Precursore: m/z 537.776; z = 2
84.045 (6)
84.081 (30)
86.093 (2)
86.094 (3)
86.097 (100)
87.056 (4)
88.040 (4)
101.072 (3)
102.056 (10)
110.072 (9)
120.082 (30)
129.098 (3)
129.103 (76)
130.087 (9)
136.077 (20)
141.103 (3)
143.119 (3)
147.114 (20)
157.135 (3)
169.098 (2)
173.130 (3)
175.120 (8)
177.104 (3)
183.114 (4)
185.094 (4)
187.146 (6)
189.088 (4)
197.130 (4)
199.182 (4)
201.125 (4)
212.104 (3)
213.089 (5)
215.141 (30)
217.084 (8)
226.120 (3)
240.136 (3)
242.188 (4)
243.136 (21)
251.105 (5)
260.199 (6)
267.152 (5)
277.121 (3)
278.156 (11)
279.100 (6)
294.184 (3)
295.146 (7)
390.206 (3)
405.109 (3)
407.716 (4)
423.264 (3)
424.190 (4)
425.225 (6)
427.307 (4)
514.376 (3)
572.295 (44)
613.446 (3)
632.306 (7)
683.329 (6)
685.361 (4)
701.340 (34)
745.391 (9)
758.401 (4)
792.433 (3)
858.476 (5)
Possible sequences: not identified
Measured neutral mass: 1073.537 Da

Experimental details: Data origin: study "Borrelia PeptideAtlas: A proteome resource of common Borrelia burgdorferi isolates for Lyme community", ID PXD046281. Derived from Borreliella burgdorferi. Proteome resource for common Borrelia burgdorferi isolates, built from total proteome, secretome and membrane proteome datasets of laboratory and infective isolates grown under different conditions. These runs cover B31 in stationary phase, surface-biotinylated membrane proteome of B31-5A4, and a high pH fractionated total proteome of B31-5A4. Experimental condition: run type: fraction series; strain: B31-5A4; extract: total proteome, high pH reversed-phase fractionation; fraction: fraction 6.